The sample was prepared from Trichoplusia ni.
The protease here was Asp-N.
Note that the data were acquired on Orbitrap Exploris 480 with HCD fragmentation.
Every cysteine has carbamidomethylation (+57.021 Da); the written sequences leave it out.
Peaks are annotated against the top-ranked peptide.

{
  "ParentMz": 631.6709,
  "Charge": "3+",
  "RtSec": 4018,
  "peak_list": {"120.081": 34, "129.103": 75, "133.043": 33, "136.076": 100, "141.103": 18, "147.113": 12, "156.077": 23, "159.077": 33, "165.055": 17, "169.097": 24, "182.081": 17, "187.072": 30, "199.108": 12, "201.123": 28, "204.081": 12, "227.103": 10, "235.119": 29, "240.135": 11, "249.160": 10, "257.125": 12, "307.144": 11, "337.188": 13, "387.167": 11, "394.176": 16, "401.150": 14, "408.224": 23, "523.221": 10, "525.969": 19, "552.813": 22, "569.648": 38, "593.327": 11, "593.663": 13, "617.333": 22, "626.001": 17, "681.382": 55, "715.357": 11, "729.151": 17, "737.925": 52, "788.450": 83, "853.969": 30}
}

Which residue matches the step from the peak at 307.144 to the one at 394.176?
The gap comes to 87.032. The residue that fits is serine (S), residue mass 87.032.

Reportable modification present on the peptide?
Modifications to report: none.

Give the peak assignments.
147.113: y1 +K | 307.144: y2 +C | 394.176: y3 +S | 523.221: y4 +E | 552.813: y9++ | 617.333: y10++ +E | 681.382: y11++ +K | 737.925: y12++ +L | 788.450: y13++ +T | 525.969: y13+++ | 853.969: y14++ +M | 569.648: y14+++ | 593.327: y15+++ +A | 187.072: b2 +DA | 129.103: y1-H2O | 401.150: b4-H2O | 159.077: a2 | 626.001: prec-NH3+++ | 133.043: Imm-C(cam) | 593.663: y15+++ 13C

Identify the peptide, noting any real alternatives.
- DAMTLKEARKLIESCK (99%)